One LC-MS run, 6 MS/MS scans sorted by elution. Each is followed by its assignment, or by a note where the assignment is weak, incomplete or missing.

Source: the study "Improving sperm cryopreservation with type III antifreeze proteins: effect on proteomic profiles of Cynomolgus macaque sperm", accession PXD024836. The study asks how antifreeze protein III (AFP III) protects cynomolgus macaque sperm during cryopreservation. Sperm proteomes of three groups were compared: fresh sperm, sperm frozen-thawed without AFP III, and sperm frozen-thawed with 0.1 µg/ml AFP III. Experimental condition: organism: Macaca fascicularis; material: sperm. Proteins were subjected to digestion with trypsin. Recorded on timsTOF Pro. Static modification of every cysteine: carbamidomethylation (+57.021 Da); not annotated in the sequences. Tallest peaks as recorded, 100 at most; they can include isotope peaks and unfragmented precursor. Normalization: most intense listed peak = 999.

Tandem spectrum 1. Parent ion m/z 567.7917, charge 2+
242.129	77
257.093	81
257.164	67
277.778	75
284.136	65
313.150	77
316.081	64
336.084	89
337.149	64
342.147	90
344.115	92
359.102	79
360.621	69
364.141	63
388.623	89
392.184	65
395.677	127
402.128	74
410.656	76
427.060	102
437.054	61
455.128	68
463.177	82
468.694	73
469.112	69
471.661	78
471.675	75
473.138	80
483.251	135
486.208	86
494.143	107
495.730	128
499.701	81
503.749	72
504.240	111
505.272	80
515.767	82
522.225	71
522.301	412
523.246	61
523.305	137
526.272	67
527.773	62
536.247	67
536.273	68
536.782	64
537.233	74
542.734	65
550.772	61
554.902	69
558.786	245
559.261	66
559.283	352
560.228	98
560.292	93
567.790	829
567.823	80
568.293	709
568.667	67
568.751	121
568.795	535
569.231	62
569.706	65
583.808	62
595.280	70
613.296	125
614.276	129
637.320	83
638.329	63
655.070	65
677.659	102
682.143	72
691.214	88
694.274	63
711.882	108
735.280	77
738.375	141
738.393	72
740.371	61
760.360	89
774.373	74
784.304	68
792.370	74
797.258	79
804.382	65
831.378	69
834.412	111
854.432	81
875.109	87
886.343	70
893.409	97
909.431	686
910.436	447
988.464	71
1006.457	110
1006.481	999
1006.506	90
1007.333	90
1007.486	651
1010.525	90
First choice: KPGNTDFSIR (99%)
Formula: C49H79N15O16; Cleavages seen: 6 of 9; Cleavage: one end was not made by the enzyme
Fragment matches:
ion	m/z
y8+	909.431
y8+ iso1	910.436
y4+	522.301
parent-NH3++	559.283
parent-H2O++	558.786
y6+	738.375
y4+ iso1	523.305
b6+	613.296
y7-H2O+	834.412
y9+	1006.506
b7+	760.360
y5+	637.320
y4-NH3+	505.272
y9++	503.749
y9-H2O+	988.464
b6-H2O+	595.280
y5+ iso1	638.329

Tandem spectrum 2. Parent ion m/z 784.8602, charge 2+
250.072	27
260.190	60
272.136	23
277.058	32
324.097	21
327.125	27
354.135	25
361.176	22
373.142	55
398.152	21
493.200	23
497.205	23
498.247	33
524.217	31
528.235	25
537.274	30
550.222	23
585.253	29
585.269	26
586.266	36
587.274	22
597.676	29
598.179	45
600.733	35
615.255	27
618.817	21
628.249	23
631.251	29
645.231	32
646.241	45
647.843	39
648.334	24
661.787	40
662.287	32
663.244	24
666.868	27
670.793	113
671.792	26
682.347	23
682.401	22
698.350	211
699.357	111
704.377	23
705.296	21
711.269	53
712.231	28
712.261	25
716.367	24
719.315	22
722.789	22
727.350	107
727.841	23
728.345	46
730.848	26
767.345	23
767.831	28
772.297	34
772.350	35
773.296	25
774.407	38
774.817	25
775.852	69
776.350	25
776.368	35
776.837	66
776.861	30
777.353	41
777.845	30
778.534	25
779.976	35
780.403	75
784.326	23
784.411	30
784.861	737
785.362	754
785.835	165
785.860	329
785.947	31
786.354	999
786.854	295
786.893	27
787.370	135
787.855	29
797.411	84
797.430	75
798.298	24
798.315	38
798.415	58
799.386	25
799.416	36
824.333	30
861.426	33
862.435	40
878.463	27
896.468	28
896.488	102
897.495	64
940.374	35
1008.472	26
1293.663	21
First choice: DCGAT[Dehydrated]WVVLGHSER (85%); or something unlisted (15%)
Formula: C67H101N21O21S; Cleavages seen: 7 of 13
Fragment matches:
ion	m/z
parent++ iso1	785.362
parent++	784.861
parent++ iso2	785.860
y6+	698.350
y6+ iso1	699.357
y13++	727.350
y8+	896.488
y7-NH3+	780.403
y7+	797.430
parent-H2O++	775.852
y8+ iso1	897.495
b7+	772.297
y8-H2O+	878.463
y5+	585.269
parent-H2O++ iso1	776.350
b7+ iso1	773.296
y12+	1293.663
y11++	618.817

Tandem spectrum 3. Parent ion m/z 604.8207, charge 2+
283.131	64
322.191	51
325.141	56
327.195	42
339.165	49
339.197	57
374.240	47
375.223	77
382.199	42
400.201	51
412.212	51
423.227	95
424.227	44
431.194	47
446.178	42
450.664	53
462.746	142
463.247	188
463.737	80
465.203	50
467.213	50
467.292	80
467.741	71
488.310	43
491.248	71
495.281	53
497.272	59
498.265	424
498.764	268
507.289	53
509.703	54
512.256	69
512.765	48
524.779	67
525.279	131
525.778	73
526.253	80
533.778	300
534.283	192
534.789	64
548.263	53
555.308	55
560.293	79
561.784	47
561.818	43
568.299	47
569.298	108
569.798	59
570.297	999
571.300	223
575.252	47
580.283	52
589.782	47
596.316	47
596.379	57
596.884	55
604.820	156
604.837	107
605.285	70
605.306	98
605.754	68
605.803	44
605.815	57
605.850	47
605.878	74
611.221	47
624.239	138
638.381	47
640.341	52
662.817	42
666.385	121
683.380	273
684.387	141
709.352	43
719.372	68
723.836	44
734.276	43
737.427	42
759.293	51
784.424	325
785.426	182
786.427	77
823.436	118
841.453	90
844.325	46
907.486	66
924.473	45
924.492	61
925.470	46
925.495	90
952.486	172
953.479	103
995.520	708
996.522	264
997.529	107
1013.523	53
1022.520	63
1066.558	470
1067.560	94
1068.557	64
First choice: AAAAT[Dehydrated]GTIFTFR (90%)
Formula: C56H85N15O15; Cleavages seen: 10 of 11
Fragment matches:
ion	m/z
y4+	570.297
y9+	995.520
y10+	1066.558
y9++	498.265
y6+	784.424
y10++	533.778
y5+	683.380
y9++ iso1	498.764
y9+ iso1	996.522
y4+ iso1	571.300
y10++ iso1	534.283
int TIFT	463.247
y6+ iso1	785.426
parent++	604.820
y8++	462.746
y5+ iso1	684.387
y10-NH3++	525.279
y7-H2O+	823.436
y11++	569.298
y9+ iso2	997.529
y3+	423.227
y10+ iso1	1067.560
y7+	841.453
b7+	526.253
y11-H2O++	560.293
y6+ iso2	786.427
y10-NH3++ iso1	525.778
y10-H2O++	524.779
y10++ iso2	534.789
y10+ iso2	1068.557
y8+	924.492
y11++ iso1	569.798
y2+	322.191
parent-NH3++	596.316
y3+ iso1	424.227

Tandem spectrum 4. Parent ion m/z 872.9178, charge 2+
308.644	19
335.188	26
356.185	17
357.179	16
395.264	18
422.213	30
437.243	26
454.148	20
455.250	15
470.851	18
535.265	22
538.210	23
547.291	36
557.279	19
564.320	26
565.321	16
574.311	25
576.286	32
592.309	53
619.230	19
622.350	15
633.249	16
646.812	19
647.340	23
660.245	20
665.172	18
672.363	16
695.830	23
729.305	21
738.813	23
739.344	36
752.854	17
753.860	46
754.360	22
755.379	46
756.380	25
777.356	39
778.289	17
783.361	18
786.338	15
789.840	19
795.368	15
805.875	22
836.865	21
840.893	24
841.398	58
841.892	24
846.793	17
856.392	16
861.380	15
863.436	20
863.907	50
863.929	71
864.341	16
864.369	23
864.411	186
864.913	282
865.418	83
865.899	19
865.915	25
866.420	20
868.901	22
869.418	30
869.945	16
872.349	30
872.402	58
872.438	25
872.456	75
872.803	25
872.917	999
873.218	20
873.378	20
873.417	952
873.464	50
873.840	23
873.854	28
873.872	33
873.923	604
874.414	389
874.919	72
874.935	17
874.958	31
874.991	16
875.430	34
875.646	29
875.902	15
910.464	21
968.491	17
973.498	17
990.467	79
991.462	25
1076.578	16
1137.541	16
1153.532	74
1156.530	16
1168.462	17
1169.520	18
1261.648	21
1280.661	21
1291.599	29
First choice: QINVHYGGVQNLCSR (99%)
Formula: C73H117N25O23S; Cleavages seen: 7 of 14; Cleavage: one end was not made by the enzyme
Fragment matches:
ion	m/z
parent-NH3++ iso1	864.913
parent-NH3++	864.411
parent-NH3++ iso2	865.418
y9+	990.467
y10+	1153.532
parent-H2O++	863.929
b5+	592.309
b6+	755.379
y6+	777.356
b8+	869.418
b4-H2O+	437.243
a5+	564.320
parent-NH3++ iso3	865.915
b5-H2O+	574.311
y9+ iso1	991.462
b6+ iso1	756.380
y4+	535.265
b3+	356.185
b9+	968.491
a5+ iso1	565.321
b4+	455.250
b7-NH3+	795.368

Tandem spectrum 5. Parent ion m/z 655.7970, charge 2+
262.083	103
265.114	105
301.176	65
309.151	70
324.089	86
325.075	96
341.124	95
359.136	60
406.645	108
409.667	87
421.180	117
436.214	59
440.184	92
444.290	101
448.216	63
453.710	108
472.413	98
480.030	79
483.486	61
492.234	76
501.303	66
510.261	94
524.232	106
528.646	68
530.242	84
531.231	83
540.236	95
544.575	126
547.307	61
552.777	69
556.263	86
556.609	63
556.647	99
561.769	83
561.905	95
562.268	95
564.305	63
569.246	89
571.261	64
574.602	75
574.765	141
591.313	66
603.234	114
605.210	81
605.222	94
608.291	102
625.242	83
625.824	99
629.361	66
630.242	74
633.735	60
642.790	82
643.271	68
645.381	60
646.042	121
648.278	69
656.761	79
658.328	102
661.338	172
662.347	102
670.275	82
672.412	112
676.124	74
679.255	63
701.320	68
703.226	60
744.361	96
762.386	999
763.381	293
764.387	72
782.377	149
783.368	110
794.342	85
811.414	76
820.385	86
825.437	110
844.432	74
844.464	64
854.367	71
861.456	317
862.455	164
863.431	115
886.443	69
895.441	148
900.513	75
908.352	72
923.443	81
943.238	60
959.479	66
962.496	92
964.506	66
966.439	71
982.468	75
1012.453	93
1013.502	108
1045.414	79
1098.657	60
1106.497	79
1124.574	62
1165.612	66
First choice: GMCTVTCGIGVR (99%)
Formula: C51H91N17O17S3; Cleavages seen: 6 of 11; Cleavage: one end was not made by the enzyme
Fragment matches:
ion	m/z
y7+	762.386
y8+	861.456
y6+	661.338
y8+ iso1	862.455
y6+ iso1	662.347
y4+	444.290
y10++ iso1	562.268
y9+	962.496
y10++	561.769
y8-NH3+	844.432

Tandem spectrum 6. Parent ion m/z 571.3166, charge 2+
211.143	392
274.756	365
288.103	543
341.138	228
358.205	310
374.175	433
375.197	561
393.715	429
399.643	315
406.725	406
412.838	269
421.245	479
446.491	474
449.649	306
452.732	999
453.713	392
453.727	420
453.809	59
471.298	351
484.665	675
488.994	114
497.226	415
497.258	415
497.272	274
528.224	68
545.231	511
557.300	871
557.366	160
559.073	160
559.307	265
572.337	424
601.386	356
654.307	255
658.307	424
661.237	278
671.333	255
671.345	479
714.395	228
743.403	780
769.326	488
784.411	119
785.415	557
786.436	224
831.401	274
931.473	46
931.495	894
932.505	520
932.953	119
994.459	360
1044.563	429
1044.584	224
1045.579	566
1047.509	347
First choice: PLFLNPGDLR (75%); or something unlisted (25%)
Fragment matches:
ion	m/z
y8+	931.495
y5+	557.300
y8+ iso1	932.505
y6+	671.345
b2+	211.143
b4+	471.298
b3+	358.205
y6-NH3+	654.307
y9+	1044.584